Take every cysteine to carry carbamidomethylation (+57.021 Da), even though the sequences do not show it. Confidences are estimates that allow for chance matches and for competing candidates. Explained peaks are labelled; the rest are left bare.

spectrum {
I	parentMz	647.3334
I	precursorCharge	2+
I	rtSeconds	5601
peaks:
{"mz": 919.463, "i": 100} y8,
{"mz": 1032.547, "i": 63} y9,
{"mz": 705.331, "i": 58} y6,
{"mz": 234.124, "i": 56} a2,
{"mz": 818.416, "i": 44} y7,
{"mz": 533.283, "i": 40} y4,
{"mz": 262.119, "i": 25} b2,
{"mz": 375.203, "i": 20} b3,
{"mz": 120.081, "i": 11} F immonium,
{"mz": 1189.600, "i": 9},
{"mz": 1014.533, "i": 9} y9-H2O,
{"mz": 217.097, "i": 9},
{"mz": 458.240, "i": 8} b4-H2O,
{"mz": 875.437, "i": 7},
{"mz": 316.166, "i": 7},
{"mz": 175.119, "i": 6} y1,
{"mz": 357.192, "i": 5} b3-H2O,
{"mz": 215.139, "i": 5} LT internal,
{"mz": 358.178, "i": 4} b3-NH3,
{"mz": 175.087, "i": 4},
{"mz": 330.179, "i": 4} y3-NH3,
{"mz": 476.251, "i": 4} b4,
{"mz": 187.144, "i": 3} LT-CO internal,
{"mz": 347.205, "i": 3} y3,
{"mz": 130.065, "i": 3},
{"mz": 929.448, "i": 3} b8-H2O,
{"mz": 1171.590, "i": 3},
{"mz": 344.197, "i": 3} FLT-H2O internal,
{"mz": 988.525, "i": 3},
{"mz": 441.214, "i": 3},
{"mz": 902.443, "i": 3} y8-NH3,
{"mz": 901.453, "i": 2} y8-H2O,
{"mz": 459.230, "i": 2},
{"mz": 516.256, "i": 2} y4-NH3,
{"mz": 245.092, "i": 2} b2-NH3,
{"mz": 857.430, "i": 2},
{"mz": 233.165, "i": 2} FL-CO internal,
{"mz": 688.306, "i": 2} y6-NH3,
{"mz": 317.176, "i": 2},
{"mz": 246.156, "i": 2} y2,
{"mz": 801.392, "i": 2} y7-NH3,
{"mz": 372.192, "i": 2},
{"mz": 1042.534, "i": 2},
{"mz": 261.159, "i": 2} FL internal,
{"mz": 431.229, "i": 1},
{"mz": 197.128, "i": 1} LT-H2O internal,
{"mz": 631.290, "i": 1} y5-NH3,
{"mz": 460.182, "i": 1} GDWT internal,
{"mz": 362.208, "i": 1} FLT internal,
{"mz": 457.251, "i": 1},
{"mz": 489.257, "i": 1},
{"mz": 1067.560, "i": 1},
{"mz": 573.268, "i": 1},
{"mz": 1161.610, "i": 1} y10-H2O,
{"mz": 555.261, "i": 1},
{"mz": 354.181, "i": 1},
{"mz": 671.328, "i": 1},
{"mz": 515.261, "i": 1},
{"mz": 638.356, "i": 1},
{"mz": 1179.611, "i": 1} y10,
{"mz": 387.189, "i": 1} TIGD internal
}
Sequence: NFLTIGDWTAR (prob. 99%)
Theoretical neutral mass: 1292.6513 Da
Precursor mass error: +0.7 ppm
Order not fixed by the main ion series: G6-D7

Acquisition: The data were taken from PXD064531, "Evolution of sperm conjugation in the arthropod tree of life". Experimental condition: organism: Cuerna striata; material: spermatostyles (pooled from several males); extract: SDS-PAGE gel slice, in-gel tryptic digest; fraction: gel slice 3. Peptides were generated by digestion with trypsin. MS instrument: Orbitrap Fusion Lumos.